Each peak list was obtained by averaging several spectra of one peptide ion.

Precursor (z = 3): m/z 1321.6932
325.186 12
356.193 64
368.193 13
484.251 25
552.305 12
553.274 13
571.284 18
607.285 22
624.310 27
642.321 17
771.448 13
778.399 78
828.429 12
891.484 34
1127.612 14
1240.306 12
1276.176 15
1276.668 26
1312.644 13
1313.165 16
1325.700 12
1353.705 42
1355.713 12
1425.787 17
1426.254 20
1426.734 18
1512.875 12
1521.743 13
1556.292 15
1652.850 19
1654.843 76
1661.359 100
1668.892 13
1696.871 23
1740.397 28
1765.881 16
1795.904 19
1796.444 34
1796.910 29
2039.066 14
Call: NLQQSAPINFSLVAVNLDQKQPGFPEHVLPEYLEK (confidence 90%)
Molecular formula: C181H280N46O54 | Theoretical neutral mass: 3962.0578 Da | Matched intensity: 69% | Backbone bonds with an ion: 14 of 34 | Species: Escherichia coli | Residues the ladder does not order: N1-Q3, P7-I8, N9-L12, A14-D18, Q19-Q21, P22-F24, P25-E26, H27-V28, P30-E31, Y32-K35
Marked peaks:
* 552.305 = y4
* 778.399 = y6
* 891.484 = y7
* 1127.612 = y9
* 1353.705 = y11
* 1654.843 = y14
* 2039.066 = y17
* 1276.176 = y22^2
* 1325.700 = y23^2
* 1556.292 = y27^2
* 1661.359 = y29^2
* 1740.397 = y31^2
* 356.193 = b3
* 484.251 = b4
* 571.284 = b5
* 642.321 = b6
* 1765.881 = y15-17
* 1652.850 = y29-17^2
* 553.274 = b5-18
* 624.310 = b6-18
* 325.186 = int(PIN)
* 1276.668 = y22^2 M+1

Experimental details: This sample is of Escherichia coli origin. Peptides were fragmented with HCD.